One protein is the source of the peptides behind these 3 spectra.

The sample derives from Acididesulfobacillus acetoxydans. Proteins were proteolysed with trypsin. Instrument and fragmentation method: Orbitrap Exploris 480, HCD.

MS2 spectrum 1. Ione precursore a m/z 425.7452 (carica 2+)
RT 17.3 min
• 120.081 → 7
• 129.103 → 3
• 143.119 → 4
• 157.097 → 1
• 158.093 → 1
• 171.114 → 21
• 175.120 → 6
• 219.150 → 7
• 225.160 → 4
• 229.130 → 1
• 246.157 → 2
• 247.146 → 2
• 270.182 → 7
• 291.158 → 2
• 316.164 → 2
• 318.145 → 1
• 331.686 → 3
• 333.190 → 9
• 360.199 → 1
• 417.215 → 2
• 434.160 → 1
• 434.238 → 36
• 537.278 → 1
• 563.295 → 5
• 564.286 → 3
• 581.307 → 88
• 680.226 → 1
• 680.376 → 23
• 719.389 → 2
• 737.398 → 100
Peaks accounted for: 175.120 [y1 +R], 246.157 [y2 +A], 333.190 [y3 +S], 434.238 [y4 +T], 581.307 [y5 +F], 291.158 [y5++], 680.376 [y6 +V], 737.398 [y7 +G], 171.114 [b2 +IG], 270.182 [b3 +V], 158.093 [y1-NH3], 229.130 [y2-NH3], 316.164 [y3-NH3], 417.215 [y4-NH3], 563.295 [y5-H2O], 331.686 [y6-H2O++], 719.389 [y7-H2O], 360.199 [y7-H2O++], 143.119 [a2], 129.103 [int(GV-CO)], 157.097 [int(GV)], 219.150 [int(VF-CO)], 247.146 [int(VF)], 120.081 [imm. F]
Candidate: IGVFTSAR (very high, 99%)

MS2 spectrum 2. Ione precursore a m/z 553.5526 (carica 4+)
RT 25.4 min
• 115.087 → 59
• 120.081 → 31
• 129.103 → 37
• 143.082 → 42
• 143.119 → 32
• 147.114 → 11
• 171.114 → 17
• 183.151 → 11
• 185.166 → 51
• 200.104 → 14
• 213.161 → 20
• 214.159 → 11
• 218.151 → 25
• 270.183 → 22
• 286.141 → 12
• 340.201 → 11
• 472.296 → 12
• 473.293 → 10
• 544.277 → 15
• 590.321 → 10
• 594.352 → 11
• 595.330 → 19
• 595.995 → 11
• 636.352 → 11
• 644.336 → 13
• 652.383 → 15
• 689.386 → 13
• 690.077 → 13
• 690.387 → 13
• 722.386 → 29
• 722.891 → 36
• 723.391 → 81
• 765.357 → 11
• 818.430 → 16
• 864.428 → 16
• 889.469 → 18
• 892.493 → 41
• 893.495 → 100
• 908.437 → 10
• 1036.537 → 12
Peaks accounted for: 147.114 [y1 +K], 218.151 [y2 +A], 590.321 [y5 +EKD], 689.386 [y6 +V], 818.430 [y7 +E], 889.469 [y8 +A], 1036.537 [y9 +F], 722.891 [y13++], 892.493 [y16++ +PNK], 595.330 [y16+++], 143.082 [b2 +AA], 200.104 [b3 +G], 129.103 [y1-H2O], 115.087 [a2], 286.141 [int(GLD)], 340.201 [int(PNK)], 120.081 [imm. F]
Candidate: AAGLDPNKPPLTFAEVEKDAK (very high, 99%)

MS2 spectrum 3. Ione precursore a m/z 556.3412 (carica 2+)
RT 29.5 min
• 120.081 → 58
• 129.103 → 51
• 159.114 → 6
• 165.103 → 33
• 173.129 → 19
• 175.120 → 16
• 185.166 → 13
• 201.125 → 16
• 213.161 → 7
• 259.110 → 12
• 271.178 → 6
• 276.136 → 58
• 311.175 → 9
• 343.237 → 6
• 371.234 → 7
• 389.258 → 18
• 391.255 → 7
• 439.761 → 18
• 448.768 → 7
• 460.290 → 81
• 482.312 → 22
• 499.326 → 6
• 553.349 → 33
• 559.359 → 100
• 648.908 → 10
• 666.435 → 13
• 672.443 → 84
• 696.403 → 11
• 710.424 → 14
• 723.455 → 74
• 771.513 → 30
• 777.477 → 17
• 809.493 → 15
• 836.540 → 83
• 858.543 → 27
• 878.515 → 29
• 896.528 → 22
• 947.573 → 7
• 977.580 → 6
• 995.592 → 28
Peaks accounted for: 175.120 [y1 +R], 482.312 [y4 +PLP], 553.349 [y5 +A], 666.435 [y6 +I], 723.455 [y7 +G], 836.540 [y8 +I], 276.136 [b2 +FQ], 947.573 [y9-NH3], 259.110 [b2-NH3], 120.081 [imm. F]
Candidate: FQIGIAPLPR (very high, 99%)
Apparently also in the isolation window: LSGLKPNVSVLVATIR/3 at m/z 556.35, with 201.125 [b2], 371.234 [b4], 460.290 [y4], 499.326 [b5], 559.359 [y5], 672.443 [y6], 710.424 [b7], 771.513 [y7], 809.493 [b8], 858.543 [y8], 896.528 [b9], 995.592 [b10]

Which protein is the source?
Bacterial extracellular solute-binding protein (DEACI_1310, A0A8S0XVX2).

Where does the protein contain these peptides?
AAGLDPNKPPLTFAEVEKDAK (165-185), FQIGIAPLPR (296-305), IGVFTSAR (401-408).

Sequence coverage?
The peptides cover 39 of the 450 residues, i.e. 9%.